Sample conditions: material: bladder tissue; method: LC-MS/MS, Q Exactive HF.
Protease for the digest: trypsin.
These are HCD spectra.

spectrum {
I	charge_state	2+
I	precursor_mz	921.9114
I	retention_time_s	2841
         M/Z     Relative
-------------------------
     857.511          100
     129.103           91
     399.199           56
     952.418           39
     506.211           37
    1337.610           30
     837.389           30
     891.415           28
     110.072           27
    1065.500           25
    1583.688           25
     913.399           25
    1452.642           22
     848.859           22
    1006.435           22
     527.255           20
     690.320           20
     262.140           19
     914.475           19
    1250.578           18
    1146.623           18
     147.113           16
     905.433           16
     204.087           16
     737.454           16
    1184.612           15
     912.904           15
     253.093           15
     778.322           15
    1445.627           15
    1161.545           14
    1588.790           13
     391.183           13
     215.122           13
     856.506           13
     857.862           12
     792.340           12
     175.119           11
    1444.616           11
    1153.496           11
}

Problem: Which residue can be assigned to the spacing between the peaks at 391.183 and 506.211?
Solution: For a gap of 115.028, the match is aspartate (D), with residue mass 115.027.

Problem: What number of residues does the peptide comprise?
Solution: 15 residues.

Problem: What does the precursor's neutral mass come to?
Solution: 1841.808 Da; that is (m/z − 1.00728) times 2.

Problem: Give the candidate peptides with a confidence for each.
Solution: KMMDSGQIDFYQHDK - firm, 99%

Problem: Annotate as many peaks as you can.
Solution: y1 = 147.113 | y2 = 262.140 | y3 = 399.199 | y4 = 527.255 | y5 = 690.320 | y6 = 837.389 | y7 = 952.418 | y8 = 1065.500 | y10 = 1250.578 | y11 = 1337.610 | y12 = 1452.642 | y13 = 1583.688 | y13^2 = 792.340 | y14^2 = 857.862 | b3 = 391.183 | b4 = 506.211 | b7 = 778.322 | b8 = 891.415 | b9 = 1006.435 | b10 = 1153.496 | b12 = 1444.616 | b14^2 = 848.859 | y1-H2O = 129.103 | precursor-H2O^2 = 912.904 | precursor-NH3^2 = 913.399 | int. HD = 253.093 | immonium H = 110.072 | b12 M+1 = 1445.627